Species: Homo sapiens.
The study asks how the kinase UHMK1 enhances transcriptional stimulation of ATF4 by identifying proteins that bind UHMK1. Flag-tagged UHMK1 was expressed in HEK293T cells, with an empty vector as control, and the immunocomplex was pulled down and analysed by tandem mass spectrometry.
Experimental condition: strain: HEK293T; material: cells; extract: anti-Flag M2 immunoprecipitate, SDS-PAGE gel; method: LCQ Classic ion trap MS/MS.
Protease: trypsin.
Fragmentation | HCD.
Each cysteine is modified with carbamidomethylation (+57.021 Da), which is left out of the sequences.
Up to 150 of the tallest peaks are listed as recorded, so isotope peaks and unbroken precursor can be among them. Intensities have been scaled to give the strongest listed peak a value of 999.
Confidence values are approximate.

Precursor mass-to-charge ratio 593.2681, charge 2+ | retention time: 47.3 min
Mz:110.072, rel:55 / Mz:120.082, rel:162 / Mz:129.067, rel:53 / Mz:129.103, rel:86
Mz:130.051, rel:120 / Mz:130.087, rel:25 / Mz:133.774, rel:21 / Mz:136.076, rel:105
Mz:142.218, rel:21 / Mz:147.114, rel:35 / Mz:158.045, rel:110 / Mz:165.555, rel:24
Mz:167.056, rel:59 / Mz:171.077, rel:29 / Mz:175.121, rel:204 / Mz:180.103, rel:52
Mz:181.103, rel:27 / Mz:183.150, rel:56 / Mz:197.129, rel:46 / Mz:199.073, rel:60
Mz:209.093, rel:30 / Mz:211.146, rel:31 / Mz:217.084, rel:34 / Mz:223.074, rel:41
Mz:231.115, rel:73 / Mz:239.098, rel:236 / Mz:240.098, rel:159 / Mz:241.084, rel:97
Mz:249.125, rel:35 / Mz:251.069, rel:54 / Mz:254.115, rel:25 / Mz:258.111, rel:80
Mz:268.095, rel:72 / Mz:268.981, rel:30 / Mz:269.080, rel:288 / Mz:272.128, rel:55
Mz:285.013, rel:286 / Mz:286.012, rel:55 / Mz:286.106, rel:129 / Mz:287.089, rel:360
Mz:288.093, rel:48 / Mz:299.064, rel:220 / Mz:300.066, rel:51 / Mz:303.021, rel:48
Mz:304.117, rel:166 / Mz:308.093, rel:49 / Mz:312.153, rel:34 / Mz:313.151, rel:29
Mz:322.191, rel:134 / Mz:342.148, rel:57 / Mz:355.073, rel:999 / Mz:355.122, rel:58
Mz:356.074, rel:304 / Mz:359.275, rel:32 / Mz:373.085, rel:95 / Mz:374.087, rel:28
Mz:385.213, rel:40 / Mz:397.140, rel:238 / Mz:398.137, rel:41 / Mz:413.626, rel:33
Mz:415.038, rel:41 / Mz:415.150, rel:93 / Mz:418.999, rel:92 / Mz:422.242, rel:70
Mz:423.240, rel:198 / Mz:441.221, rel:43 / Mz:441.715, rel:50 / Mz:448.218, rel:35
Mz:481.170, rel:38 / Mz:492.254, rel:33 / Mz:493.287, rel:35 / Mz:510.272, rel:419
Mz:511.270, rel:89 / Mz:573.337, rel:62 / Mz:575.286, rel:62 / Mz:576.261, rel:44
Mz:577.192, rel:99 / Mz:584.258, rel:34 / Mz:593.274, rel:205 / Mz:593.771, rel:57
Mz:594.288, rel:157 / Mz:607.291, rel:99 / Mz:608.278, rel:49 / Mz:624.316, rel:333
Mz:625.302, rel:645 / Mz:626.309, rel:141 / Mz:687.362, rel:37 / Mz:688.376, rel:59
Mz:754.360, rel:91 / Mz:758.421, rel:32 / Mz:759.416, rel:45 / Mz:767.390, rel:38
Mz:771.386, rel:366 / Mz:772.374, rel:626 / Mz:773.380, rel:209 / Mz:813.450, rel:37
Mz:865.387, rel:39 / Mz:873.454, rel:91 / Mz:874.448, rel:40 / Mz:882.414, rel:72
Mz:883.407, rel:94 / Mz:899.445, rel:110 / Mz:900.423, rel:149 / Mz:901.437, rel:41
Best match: (fo)-EEQFNSTFR, 0.85; alternatively other, 0.15
Calculated monoisotopic mass: 1184.5098 Da
Precursor error: +10.0 ppm
Matched intensity: 31%
Cleavages seen: 8 of 8
Protein match: Immunoglobulin heavy constant gamma 2 (IGHG2, P01859)
Protein's organism: Homo sapiens
Order not shown by the fragments: none
Labelled peaks: 120.082 Imm-F, 130.051 a1, 158.045 b1, 175.121 y1, 269.080 b2-H2O, 287.089 b2, 288.093 b2 M+1, 322.191 y2, 397.140 b3-H2O, 415.150 b3, 423.240 y3, 441.221 y7-H2O²⁺, 441.715 y7-NH3²⁺, 510.272 y4, 584.258 precursor-H2O²⁺, 607.291 y5-NH3, 624.316 y5, 754.360 y6-NH3, 771.386 y6, 882.414 y7-NH3, 899.445 y7